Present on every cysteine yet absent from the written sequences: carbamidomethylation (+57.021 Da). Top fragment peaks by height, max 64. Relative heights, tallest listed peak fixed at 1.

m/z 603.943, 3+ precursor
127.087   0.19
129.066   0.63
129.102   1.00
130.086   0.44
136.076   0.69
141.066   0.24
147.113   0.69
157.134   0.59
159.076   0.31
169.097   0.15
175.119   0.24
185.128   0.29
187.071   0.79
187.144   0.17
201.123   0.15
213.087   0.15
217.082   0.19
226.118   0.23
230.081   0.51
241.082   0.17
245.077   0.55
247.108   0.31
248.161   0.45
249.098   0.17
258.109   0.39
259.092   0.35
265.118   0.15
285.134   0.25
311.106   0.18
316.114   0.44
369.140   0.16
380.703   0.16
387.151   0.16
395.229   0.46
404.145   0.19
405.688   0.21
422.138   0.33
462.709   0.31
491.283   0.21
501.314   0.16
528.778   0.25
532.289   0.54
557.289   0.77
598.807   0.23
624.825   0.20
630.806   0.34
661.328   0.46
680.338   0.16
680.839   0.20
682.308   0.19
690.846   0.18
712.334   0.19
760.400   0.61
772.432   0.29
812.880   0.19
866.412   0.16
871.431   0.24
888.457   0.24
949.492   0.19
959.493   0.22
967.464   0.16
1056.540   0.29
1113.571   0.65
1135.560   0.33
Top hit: AGEEYM(ox)GPAQVEHFTK (prob. 99%)
Modified residues: oxidation on M6
Intensity explained: 65%
Bond coverage: 14 of 15
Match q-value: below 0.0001
Protein's organism: Aliivibrio salmonicida
Peak annotations:
127.087   0.19 [?]
129.066   0.63 [b2]
129.102   1.00 [y1-H2O]
130.086   0.44 [y1-NH3]
136.076   0.69 [imm(Y)]
141.066   0.24 [?]
147.113   0.69 [y1]
157.134   0.59 [?]
159.076   0.31 [internal-GE-CO]
169.097   0.15 [internal-PA]
175.119   0.24 [?]
185.128   0.29 [?]
187.071   0.79 [internal-GE]
187.144   0.17 [?]
201.123   0.15 [?]
213.087   0.15 [?]
217.082   0.19 [?]
226.118   0.23 [internal-GPA]
230.081   0.51 [?]
241.082   0.17 [internal-EE-H2O]
245.077   0.55 [?]
247.108   0.31 [?]
248.161   0.45 [y2]
249.098   0.17 [?]
258.109   0.39 [b3]
259.092   0.35 [internal-EE]
265.118   0.15 [?]
285.134   0.25 [internal-HF]
311.106   0.18 [internal-YM(ox)]
316.114   0.44 [internal-GEE]
369.140   0.16 [b4-H2O]
380.703   0.16 [y6++]
387.151   0.16 [b4]
395.229   0.46 [y3]
404.145   0.19 [?]
405.688   0.21 [?]
422.138   0.33 [?]
462.709   0.31 [?]
491.283   0.21 [?]
501.314   0.16 [?]
528.778   0.25 [y9++]
532.289   0.54 [y4]
557.289   0.77 [y10++]
598.807   0.23 [y11-CH4SO++]
624.825   0.20 [?]
630.806   0.34 [y11++]
661.328   0.46 [y5]
680.338   0.16 [y12-CH4SO++]
680.839   0.20 [y12-CH4SO++ isotope]
682.308   0.19 [?]
690.846   0.18 [?]
712.334   0.19 [y12++]
760.400   0.61 [y6]
772.432   0.29 [?]
812.880   0.19 [?]
866.412   0.16 [?]
871.431   0.24 [y7-NH3]
888.457   0.24 [y7]
949.492   0.19 [?]
959.493   0.22 [y8]
967.464   0.16 [?]
1056.540   0.29 [y9]
1113.571   0.65 [y10]
1135.560   0.33 [?]

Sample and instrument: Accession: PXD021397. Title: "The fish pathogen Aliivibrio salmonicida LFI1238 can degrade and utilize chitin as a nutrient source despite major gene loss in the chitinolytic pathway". Species: Aliivibrio salmonicida LFI1238. Sample details: strain: LFI1238; medium: minimal medium with 1% beta-chitin as sole carbon source; time: mid-exponential phase. Enzymatic digestion was performed using trypsin. How were the spectra acquired? On Q Exactive, using HCD.